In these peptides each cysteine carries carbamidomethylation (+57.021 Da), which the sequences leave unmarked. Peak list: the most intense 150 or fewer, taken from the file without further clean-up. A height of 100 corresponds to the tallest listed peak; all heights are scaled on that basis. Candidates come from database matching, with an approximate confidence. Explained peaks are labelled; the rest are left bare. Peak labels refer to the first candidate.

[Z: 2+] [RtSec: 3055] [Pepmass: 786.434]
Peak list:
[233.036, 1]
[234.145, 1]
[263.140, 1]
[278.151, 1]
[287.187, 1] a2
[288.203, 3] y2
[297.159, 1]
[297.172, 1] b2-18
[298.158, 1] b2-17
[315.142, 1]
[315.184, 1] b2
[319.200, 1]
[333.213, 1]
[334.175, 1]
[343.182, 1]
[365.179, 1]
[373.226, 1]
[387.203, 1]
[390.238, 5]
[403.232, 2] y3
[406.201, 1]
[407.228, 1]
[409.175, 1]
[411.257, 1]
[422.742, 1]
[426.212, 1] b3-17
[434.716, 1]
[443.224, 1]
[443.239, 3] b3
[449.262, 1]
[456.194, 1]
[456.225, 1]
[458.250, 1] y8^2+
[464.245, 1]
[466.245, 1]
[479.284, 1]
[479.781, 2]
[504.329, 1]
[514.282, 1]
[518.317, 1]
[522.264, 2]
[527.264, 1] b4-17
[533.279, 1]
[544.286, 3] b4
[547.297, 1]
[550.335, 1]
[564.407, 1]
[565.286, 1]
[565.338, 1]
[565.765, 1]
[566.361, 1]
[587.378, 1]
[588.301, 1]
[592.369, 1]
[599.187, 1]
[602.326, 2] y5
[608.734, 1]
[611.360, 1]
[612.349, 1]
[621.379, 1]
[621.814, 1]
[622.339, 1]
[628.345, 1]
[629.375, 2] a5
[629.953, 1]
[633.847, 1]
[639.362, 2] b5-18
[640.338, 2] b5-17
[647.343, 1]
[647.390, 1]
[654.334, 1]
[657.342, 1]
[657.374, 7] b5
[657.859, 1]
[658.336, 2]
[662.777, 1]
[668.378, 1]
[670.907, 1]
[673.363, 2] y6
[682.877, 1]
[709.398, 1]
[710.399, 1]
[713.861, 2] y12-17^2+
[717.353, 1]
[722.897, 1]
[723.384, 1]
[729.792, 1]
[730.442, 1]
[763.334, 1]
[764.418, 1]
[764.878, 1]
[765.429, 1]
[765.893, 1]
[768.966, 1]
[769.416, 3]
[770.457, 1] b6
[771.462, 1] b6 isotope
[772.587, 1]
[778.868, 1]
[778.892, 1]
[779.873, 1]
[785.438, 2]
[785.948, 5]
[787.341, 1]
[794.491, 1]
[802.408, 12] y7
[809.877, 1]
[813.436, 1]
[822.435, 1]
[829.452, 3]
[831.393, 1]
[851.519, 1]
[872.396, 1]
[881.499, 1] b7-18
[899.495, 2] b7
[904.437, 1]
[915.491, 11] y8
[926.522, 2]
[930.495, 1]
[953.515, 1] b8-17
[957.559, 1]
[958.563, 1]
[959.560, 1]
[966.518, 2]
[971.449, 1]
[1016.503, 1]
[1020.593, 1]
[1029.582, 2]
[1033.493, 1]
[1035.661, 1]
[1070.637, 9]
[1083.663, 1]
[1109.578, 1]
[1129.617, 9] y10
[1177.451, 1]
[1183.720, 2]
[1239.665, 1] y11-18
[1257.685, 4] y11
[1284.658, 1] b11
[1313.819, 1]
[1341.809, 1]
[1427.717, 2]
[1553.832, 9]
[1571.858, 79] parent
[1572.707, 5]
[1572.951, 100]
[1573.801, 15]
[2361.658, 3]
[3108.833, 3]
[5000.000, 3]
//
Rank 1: KWQTLIEAQADIR (confidence 0.99)
Mods: none
Formula: C70H114N20O21
Calculated monoisotopic mass: 1570.8467 Da
Bond coverage: 9 of 12
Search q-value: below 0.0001
Order taken from the database: K1-W2, Q9-A10, I12-R13

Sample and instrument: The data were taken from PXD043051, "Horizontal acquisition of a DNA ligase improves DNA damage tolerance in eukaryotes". Organism(s): Adineta vaga. Proteolysis was carried out with trypsin. MS used: timsTOF Pro.